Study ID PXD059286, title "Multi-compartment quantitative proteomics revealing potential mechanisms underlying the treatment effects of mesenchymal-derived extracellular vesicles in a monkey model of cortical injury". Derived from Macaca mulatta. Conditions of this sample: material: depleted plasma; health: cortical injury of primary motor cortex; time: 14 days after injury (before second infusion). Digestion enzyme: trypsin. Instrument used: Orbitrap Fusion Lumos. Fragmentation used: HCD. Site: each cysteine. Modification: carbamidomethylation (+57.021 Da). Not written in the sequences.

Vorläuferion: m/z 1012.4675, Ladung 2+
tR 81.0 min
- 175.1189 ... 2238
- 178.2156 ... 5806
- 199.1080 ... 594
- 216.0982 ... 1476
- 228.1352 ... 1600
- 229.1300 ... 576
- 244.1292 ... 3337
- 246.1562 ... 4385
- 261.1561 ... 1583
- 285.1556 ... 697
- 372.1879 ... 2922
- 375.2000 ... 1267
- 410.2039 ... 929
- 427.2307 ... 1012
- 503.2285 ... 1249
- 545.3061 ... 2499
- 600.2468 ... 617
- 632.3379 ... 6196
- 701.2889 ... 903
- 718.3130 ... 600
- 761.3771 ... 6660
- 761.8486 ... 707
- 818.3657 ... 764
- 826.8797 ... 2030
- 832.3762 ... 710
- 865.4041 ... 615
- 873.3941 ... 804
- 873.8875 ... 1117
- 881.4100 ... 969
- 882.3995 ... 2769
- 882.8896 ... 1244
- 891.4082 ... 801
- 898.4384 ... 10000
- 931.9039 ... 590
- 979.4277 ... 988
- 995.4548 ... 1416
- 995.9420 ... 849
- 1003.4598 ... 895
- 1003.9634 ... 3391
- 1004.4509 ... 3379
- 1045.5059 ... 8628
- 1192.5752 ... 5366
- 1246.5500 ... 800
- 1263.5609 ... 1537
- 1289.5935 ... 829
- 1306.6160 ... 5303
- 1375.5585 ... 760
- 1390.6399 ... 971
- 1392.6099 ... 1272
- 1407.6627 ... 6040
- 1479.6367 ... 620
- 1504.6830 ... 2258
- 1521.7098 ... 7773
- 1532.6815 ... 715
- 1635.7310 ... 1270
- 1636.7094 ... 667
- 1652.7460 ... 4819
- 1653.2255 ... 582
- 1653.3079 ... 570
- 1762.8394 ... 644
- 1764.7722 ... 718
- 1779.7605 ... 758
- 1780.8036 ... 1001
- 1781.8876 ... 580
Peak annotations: [(175.1189, "y1+"), (246.1562, "y2+"), (375.2000, "y3+"), (545.3061, "y5+"), (632.3379, "y6+"), (761.3771, "y7+"), (898.4384, "y8+"), (1045.5059, "y9+"), (1192.5752, "y10+"), (1306.6160, "y11+"), (1407.6627, "y12+"), (1521.7098, "y13+"), (1652.7460, "y14+"), (826.8797, "y14++"), (1780.8036, "y15+"), (244.1292, "b3+"), (372.1879, "b4+"), (503.2285, "b5+"), (718.3130, "b7+"), (979.4277, "b9+"), (1263.5609, "b11+"), (1392.6099, "b12+"), (1479.6367, "b13+"), (229.1300, "y2-NH3+"), (881.4100, "y8-NH3+"), (1289.5935, "y11-NH3+"), (1390.6399, "y12-NH3+"), (1504.6830, "y13-NH3+"), (1635.7310, "y14-NH3+"), (818.3657, "y14-NH3++"), (882.3995, "y15-NH3++"), (600.2468, "b6-NH3+"), (701.2889, "b7-NH3+"), (1375.5585, "b12-NH3+"), (1003.4598, "precursor-H2O++"), (1003.9634, "precursor-NH3++"), (216.0982, "int. NT"), (228.1352, "int. VQ"), (285.1556, "int. GVQ")]
Peptide candidates:
1. SGVQMNTNFFHESGLEAR	0.99
Chemical formula: C86H130N26O29S
Theoretical neutral mass: 2022.9218 Da
Mass error: -0.7 ppm
Share of listed intensity explained: 79%
Source protein: Vitellogenin domain-containing protein (EGK_05097, G7N9H7)
Taxon: Macaca mulatta
Order taken from the database: S1-V3, G14-L15